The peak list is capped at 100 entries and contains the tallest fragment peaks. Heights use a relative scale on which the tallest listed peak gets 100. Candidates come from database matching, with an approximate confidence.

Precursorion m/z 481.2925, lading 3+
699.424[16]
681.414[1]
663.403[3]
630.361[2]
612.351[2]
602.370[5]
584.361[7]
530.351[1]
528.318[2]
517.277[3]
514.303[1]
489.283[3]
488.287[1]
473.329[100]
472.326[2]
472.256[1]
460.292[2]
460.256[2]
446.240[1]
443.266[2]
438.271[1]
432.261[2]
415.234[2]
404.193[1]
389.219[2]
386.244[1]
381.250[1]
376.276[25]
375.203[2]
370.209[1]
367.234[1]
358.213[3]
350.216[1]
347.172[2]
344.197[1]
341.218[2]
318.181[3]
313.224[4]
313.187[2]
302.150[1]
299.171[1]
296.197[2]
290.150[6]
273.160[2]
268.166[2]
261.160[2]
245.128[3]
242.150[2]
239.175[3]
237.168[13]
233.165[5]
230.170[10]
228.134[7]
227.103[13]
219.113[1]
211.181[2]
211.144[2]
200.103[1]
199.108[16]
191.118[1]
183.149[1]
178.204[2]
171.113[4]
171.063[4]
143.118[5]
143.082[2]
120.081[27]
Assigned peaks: 120.081 [immonium F], 143.082 [b2], 143.118 [int. IG-CO], 171.113 [int. IG], 183.149 [int. LP-CO], 191.118 [int. AF-CO], 199.108 [int. PE-CO], 211.144 [int. LP], 219.113 [int. AF], 227.103 [int. PE], 228.134 [int. GIG], 230.170 [intact tag], 233.165 [int. FI-CO], 237.168 [y2++], 261.160 [int. FI], 268.166 [int. GLP], 290.150 [b3], 318.181 [int. FIG], 341.218 [int. IGIG], 350.216 [y4++], 376.276 [y1], 381.250 [int. IGLP], 389.219 [int. AFIG], 432.261 [a5], 460.256 [b5], 473.329 [y2], 584.361 [y3-H2O], 602.370 [y3], 612.351 [b7-H2O], 630.361 [b7], 681.414 [y4-H2O], 699.424 [y4]
Likeliest peptide: AAFIGIGLPEPK[+229.1629]
Estimated probability: 99%
Next best: none close
Modifications: a TMT 6/10/11-plex tag on K12 | Calculated mass: 1440.8543 Da | Precursor mass error: +0.9 ppm | Share of listed intensity explained: 81% | Species: Mus musculus | Measured neutral mass: 1440.856 Da

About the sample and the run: Sample from Mus musculus. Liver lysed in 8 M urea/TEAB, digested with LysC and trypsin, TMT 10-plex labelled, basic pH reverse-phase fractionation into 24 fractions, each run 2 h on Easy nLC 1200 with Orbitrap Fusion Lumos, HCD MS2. Digested with trypsin. How were the spectra acquired? On Orbitrap Fusion Lumos, using HCD.